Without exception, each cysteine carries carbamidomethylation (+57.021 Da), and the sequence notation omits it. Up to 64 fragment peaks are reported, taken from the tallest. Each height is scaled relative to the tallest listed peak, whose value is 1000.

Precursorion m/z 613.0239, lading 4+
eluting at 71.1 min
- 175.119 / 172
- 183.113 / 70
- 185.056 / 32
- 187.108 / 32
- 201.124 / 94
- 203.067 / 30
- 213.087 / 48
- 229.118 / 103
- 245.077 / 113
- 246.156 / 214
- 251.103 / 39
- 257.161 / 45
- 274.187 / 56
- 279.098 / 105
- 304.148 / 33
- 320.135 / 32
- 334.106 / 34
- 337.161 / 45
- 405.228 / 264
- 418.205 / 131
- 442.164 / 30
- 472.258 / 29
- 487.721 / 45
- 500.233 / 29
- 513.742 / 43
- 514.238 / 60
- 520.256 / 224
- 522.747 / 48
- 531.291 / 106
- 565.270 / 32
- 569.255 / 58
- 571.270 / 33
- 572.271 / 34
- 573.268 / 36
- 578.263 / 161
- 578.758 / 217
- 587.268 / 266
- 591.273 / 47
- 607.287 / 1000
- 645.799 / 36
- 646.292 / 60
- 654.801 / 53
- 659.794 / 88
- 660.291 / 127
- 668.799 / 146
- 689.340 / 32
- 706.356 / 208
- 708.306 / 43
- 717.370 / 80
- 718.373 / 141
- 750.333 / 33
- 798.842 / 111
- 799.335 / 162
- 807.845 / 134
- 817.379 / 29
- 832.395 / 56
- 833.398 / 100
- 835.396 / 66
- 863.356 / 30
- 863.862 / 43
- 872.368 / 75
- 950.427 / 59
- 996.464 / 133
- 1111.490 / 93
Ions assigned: [(607.287, "y5"), (587.268, "b11^2"), (405.228, "y3"), (520.256, "y4"), (578.758, "b11-NH3^2"), (706.356, "y6"), (175.119, "y1"), (799.335, "b14-NH3^2"), (578.263, "b11-H2O^2"), (668.799, "b12^2"), (807.845, "b14^2"), (418.205, "y7^2"), (660.291, "b12-NH3^2"), (245.077, "int. DE"), (798.842, "b14-H2O^2"), (279.098, "int. YD"), (229.118, "int. EV"), (201.124, "int. EV-CO"), (659.794, "b12-H2O^2"), (872.368, "b15^2"), (835.396, "y7"), (514.238, "b10-NH3^2"), (950.427, "y8"), (274.187, "y2"), (522.747, "b10^2"), (257.161, "y2-NH3"), (337.161, "b3"), (863.862, "b15-NH3^2"), (513.742, "b10-H2O^2"), (251.103, "int. YD-CO"), (334.106, "int. SDM"), (750.333, "b13^2"), (304.148, "y5^2"), (320.135, "b3-NH3"), (185.056, "int. SD-H2O"), (565.270, "b5"), (187.108, "int. VS"), (689.340, "b7-H2O"), (863.356, "b15-H2O^2"), (203.067, "int. SD"), (442.164, "int. YYD")]
Candidate: QAHEVAAHAEEYYDEVSDMVR 0.99
Mods: none | Chemical formula: C104H153N29O38S | Error: +0.5 ppm | Share of listed intensity explained: 75% | Bonds covered: 13 of 20 | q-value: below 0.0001 | Precursor neutral mass: 2448.066 Da | Order not fixed by the main ion series: Q1-H3, E4-V5, A6-E10

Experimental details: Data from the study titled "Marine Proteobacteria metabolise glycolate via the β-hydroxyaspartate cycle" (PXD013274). In terms of species, the sample is from Paracoccus denitrificans PD1222. Proteolytic enzyme: trypsin. Which instrument? Q Exactive.